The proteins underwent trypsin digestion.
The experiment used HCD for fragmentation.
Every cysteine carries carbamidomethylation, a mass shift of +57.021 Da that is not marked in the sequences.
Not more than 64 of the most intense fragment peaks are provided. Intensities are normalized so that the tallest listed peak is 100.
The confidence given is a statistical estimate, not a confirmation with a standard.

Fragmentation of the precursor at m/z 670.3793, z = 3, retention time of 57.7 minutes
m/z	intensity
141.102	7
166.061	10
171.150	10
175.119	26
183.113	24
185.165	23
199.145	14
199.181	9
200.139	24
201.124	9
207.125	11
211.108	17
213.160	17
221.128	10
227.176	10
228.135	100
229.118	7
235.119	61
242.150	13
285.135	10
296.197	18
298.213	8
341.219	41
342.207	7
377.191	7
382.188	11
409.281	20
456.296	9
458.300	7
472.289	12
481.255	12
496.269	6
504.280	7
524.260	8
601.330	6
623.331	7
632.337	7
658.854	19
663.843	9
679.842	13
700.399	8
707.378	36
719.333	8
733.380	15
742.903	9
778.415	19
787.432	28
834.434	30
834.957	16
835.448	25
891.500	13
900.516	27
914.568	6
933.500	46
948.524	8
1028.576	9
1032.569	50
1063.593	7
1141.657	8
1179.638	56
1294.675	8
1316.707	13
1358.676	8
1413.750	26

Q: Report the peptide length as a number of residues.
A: It contains 18 residues.

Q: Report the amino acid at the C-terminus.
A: R = arginine.

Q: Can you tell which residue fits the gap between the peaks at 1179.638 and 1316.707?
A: With a residue mass of 137.059, histidine (H) matches the gap of 137.069.

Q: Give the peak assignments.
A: 228.135 (b2); 235.119 (internal PH); 1179.638 (y10); 1032.569 (y9); 933.500 (y8); 341.219 (b3); 707.378 (y12^2); 834.434 (y7); 1413.750 (y12); 175.119 (y1); 183.113 (internal VT-18); 200.139 (a2); 658.854 (y11^2); 778.415 (y14^2); 211.108 (b2-17); 834.957 (y15^2); 733.380 (y6); 199.145 (internal VV); 891.500 (y16^2); 1316.707 (y11); 481.255 (internal PHFV); 382.188 (internal PHF); 207.125 (internal PH-28); 227.176 (internal LI); 171.150 (internal VV-28); 285.135 (internal HF); 199.181 (internal LI-28); 742.903 (y13^2); 201.124 (internal VT); 948.524 (y17^2); 298.213 (internal LIA); 229.118 (internal LD); 377.191 (internal AAPH); 632.337 (y5); 504.280 (y4)

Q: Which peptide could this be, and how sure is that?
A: INLIAAPHFVVTTQTLDR, 0.99

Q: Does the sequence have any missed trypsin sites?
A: No, none.

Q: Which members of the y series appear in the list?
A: y1, y4, y5, y6, y7, y8, y9, y10, y11, y12, y13, y14, y15, y16 and y17.

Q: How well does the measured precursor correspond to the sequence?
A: Computed m/z 670.3775, giving +2.7 ppm error.